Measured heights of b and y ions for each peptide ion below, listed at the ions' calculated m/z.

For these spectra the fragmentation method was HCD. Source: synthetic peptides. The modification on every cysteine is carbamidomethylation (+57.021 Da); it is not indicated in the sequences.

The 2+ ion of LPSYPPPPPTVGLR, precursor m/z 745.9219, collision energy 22
211.144 2 b2
298.176 3 b3
418.753 5 y8^2
461.239 24 b4
467.279 3 y9^2
515.806 100 y10^2
558.292 6 b5
597.338 5 y11^2
689.380 6 y13^2
836.499 3 y8
933.552 20 y9
1030.604 60 y10
1280.700 3 y12

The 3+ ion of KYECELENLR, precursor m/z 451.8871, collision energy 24
175.119 9 y1
288.203 5 y2
292.166 4 b2
322.690 4 y5^2
355.644 5 b5^2
402.246 42 y3
421.208 12 b3
531.289 100 y4
581.239 22 b4
644.373 28 y5
710.281 71 b5
773.415 2 y6
823.365 13 b6

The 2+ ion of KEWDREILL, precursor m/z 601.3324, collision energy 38
132.102 26 y1
245.186 18 y2
258.145 16 b2
358.180 4 b5^2
422.701 37 b6^2
444.224 2 b3
479.243 24 b7^2
535.785 6 b8^2
559.251 14 b4
643.414 39 y5
715.352 10 b5
758.441 24 y6
844.395 33 b6
944.520 100 y7
957.479 24 b7
1070.563 6 b8
1073.563 75 y8

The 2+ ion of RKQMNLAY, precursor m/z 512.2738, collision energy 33
182.081 100 y1
253.118 51 y2
285.203 8 b2
329.676 16 b5^2
366.202 1 y3
386.218 42 b6^2
421.737 52 b7^2
544.302 19 b4
658.345 56 b5
771.429 34 b6
842.466 36 b7

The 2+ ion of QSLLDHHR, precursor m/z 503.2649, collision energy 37
175.119 98 y1
216.098 12 b2
282.635 4 y4^2
312.178 33 y2
329.182 12 b3
339.178 15 y5^2
395.720 6 y6^2
449.237 100 y3
564.264 60 y4
677.348 52 y5
790.432 29 y6
877.464 16 y7

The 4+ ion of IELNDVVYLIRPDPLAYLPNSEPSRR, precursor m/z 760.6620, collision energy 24
243.134 51 b2
356.218 7 b3
470.261 1 b4
585.288 3 b5
623.331 3 y16^3
661.025 3 y17^3
684.356 1 b6
698.720 4 y18^3
750.402 12 y13^2
753.074 18 y19^3
786.097 28 y20^3
819.120 13 y21^3
819.448 21 b14^2
856.442 3 y15^2
857.462 19 y22^3
895.477 42 y23^3
933.171 100 y24^3
934.492 18 y16^2
976.186 21 y25^3

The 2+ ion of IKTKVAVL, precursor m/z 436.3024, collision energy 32
132.102 74 y1
231.170 27 y2
242.186 36 b2
285.702 2 b5^2
321.221 9 b6^2
343.234 6 b3
370.755 16 b7^2
379.760 39 y7^2
471.329 51 b4
529.371 21 y5
570.397 11 b5
630.419 100 y6
641.434 39 b6
740.503 44 b7
758.513 64 y7

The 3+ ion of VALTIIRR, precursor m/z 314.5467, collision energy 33
171.113 13 b2
175.119 100 y1
222.656 2 y3^2
279.198 10 y4^2
329.722 39 y5^2
331.220 6 y2
386.264 47 y6^2
421.782 57 y7^2
444.304 13 y3
557.388 14 y4
658.436 27 y5
771.520 1 y6

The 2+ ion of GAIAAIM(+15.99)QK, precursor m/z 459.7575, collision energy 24
129.066 6 b2
147.113 3 y1
242.150 55 b3
275.171 4 y2
303.668 1 y5^2
313.187 24 b4
339.186 5 y6^2
384.224 15 b5
395.728 43 y7^2
422.207 19 y3
431.247 3 y8^2
497.308 2 b6
535.291 34 y4
606.328 73 y5
677.365 100 y6
790.449 8 y7

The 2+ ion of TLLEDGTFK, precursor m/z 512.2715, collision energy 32
147.113 3 y1
215.139 46 b2
294.181 10 y2
328.223 2 b3
395.229 3 y3
405.206 3 y7^2
452.250 14 y4
567.277 19 y5
696.320 33 y6
809.404 100 y7
922.488 4 y8

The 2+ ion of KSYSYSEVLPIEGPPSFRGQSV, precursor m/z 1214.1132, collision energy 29
379.198 7 b3
466.230 7 b4
546.299 4 y5
629.293 15 b5
685.857 2 y13^2
716.325 9 b6
742.399 2 y14^2
845.368 20 b7
877.453 7 y8
944.436 48 b8
974.505 26 y9
1019.518 7 b18^2
1031.527 52 y10
1057.520 100 b9
1112.058 11 b20^2
1150.066 4 y21^2
1154.573 4 b10
1155.574 7 b21^2
1160.569 20 y11
1267.657 7 b11
1273.654 4 y12
1370.706 93 y13
1396.699 7 b12
1483.790 11 y14